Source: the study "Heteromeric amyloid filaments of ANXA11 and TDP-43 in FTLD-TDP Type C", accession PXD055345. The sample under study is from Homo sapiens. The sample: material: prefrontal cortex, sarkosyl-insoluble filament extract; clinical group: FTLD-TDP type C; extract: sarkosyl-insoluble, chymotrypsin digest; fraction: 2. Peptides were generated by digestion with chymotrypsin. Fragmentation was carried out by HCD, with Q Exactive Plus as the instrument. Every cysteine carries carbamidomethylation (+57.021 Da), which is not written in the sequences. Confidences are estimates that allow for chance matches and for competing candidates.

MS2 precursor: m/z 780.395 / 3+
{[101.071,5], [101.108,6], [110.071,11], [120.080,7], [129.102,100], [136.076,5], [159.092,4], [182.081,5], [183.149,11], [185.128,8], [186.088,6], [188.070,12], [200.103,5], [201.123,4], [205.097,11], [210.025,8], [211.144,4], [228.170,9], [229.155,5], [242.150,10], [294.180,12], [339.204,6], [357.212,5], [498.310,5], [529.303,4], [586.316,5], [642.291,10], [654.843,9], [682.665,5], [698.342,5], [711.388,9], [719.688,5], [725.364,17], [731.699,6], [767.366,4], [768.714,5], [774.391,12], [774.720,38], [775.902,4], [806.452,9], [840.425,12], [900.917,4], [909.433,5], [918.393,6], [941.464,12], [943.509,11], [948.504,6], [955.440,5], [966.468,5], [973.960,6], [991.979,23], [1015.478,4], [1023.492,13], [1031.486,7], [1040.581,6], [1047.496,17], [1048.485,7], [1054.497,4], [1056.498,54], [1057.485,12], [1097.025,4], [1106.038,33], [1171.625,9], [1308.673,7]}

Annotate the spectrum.
294.180: y2 +KF, 806.452: y6, 943.509: y7 +H, 1171.625: y9 +DL, 586.316: y9²⁺, 1308.673: y10 +H, 654.843: y10²⁺, 711.388: y11²⁺ +I, 775.902: y12²⁺ +E, 840.425: y13²⁺ +E, 941.464: y15²⁺ +SD, 991.979: y16²⁺ +T, 1056.498: y17²⁺ +E, 1106.038: y18²⁺ +V, 228.170: b2 +KV, 357.212: b3 +E, 918.393: b8, 1031.486: b9 +I, 642.291: b11²⁺ +HD, 767.366: b13²⁺ +LH, 909.433: b15²⁺ +QR, 1023.492: b17²⁺ +ID, 1047.496: y17-H2O²⁺, 1097.025: y18-H2O²⁺, 211.144: b2-NH3, 339.204: b3-H2O, 900.917: b15-NH3²⁺, 101.108: a1, 774.391: p-H2O³⁺, 774.720: p-NH3³⁺, 101.071: Imm-Q, 110.071: Imm-H, 120.080: Imm-F

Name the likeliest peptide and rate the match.
KVETSDEEIHDLHQRIDKF (firm, 99%)